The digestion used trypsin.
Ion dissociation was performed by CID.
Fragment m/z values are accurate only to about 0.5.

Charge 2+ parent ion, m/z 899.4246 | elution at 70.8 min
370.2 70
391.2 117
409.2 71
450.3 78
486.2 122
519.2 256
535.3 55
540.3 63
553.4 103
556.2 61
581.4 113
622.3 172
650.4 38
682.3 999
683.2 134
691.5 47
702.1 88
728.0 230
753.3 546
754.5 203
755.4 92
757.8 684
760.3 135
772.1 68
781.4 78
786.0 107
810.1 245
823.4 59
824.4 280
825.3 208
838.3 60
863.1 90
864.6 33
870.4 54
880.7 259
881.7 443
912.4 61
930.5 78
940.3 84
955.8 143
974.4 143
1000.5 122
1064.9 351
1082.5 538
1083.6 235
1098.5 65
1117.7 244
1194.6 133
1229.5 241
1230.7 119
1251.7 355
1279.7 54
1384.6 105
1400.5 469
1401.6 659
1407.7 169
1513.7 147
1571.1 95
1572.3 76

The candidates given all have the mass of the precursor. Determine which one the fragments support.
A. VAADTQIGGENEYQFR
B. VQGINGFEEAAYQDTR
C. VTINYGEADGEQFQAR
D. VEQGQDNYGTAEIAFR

B

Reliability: almost certain
Peak annotations: {"370.2": "a4", "391.2": "y3", "519.2": "y4", "682.3": "y5", "683.2": "y5 13C", "753.3": "y6", "757.8": "y13²⁺", "786.0": "y14²⁺", "824.4": "y7", "974.4": "b9", "1082.5": "y9", "1083.6": "y9 13C", "1098.5": "b11-H2O", "1229.5": "y10", "1230.7": "y10 13C", "1279.7": "b12", "1400.5": "y12", "1407.7": "b13", "1513.7": "y13"}